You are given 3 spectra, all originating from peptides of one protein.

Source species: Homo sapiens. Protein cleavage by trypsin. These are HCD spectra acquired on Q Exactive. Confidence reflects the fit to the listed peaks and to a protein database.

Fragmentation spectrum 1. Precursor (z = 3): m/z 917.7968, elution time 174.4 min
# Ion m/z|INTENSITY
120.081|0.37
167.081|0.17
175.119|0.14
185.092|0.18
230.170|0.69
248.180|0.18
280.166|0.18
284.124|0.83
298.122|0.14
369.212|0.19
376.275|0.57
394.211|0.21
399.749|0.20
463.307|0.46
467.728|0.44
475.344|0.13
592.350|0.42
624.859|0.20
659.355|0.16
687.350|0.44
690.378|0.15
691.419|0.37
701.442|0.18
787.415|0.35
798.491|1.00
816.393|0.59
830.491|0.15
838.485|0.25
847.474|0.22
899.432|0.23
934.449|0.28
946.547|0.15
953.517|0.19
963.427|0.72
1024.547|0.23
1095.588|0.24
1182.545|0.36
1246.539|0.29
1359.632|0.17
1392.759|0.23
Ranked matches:
* [TMT6plex]-VENDEM[Oxidation]PADLPSLAADFVESK[TMT6plex] (0.99)
Ion assignments:
120.08  immonium F
167.08  PS-H2O internal
185.09  PS internal
230.17  cleaved tag
284.12  PAD internal
369.21  PSLA internal
376.28  y1
463.31  y2
592.35  y3
659.36  a4
687.35  b4
691.42  y4
816.39  b5
838.49  y5
899.43  b6-CH4SO
953.52  y6
963.43  b6
1024.55  y7
1095.59  y8
1182.55  b9-CH4SO
1246.54  b9
1359.63  b10
1392.76  y11

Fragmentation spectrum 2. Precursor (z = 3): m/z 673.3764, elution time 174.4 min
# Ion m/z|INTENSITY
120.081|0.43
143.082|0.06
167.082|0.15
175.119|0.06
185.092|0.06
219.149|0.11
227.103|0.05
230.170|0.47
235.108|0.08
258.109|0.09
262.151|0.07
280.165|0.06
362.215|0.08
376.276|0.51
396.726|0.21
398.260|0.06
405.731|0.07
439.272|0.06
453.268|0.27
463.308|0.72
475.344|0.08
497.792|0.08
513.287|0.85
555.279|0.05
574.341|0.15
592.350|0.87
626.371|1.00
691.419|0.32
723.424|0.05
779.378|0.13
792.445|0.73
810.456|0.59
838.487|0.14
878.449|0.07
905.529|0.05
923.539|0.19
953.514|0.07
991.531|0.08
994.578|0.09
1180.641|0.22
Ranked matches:
* [TMT6plex]-PADLPSLAADFVESK[TMT6plex] (0.99)
Ion assignments:
120.08  immonium F
143.08  AA internal
167.08  PS-H2O internal
185.09  PS internal
230.17  cleaved tag
258.11  AAD internal
376.28  y1
398.26  b2
463.31  y2
513.29  b3
555.28  PSLAAD internal
574.34  y3-H2O
592.35  y3
626.37  b4
691.42  y4
723.42  b5
792.45  b6-H2O
810.46  b6
838.49  y5
905.53  b7-H2O
923.54  b7
953.51  y6
994.58  b8
1180.64  b10

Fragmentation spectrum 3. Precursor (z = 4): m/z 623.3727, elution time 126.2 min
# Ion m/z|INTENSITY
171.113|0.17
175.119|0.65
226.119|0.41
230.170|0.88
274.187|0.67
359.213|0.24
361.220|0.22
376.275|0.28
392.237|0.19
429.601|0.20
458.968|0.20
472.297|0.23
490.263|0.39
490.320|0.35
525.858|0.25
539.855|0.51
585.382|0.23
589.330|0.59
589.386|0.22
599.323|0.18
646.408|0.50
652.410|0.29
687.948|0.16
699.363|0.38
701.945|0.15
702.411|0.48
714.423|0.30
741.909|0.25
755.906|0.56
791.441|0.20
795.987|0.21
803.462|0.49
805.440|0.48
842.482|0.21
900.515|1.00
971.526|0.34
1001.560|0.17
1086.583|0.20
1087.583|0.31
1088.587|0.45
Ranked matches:
* YTK[TMT6plex]K[TMT6plex]VPQVSTPTLVEVSR (0.99)
Ion assignments:
175.12  y1
226.12  PQ internal
230.17  cleaved tag
361.22  y3
490.26  y4
490.32  b4²⁺
539.86  b5²⁺
589.33  y5
652.41  b7²⁺
701.95  b8²⁺
702.41  y6
795.99  b10²⁺
803.46  y7
900.52  y8
1001.56  y9
1088.59  y10

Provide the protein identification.
Albumin (ALB, P02768).

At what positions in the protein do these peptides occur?
VENDEMPADLPSLAADFVESK (317-337), PADLPSLAADFVESK (323-337), YTKKVPQVSTPTLVEVSR (435-452).

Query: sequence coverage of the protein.
6% of the sequence (39 out of 609 residues).